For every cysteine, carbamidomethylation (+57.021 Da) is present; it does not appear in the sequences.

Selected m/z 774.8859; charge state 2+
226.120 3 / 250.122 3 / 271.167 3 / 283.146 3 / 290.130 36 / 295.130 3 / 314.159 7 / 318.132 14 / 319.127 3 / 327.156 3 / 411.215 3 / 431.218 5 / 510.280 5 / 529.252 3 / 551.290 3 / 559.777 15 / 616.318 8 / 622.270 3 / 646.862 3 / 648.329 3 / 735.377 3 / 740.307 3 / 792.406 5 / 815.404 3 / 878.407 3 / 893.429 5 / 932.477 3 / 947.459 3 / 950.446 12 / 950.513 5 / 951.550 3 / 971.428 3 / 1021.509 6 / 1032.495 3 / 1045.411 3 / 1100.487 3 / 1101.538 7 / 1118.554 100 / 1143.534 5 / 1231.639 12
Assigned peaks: 735.377 = y6, 792.406 = y7 +G, 1021.509 = y10 +AGT, 1118.554 = y11 +P, 559.777 = y11^2+, 1231.639 = y12 +L, 616.318 = y12^2+, 318.132 = b2 +MW, 431.218 = b3 +L, 932.477 = y9-18, 1101.538 = y11-17, 893.429 = b9-18, 290.130 = a2, 226.120 = PQ internal
Match: MWLPAGTGPQTFSR
Probability: 90%
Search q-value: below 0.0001
Neutral mass: 1547.757 Da
Stretches of unproven order: M1-W2, A5-T7, P9-R14

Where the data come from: This sample is of Oncorhynchus mykiss origin. Conditions of this sample: material: posterior intestinal mucosa; treatment: mock exposure (sterile tryptic soya broth); time: 3 days post exposure; extract: FASP tryptic digest. The protease here was trypsin. Measured on TripleTOF 5600.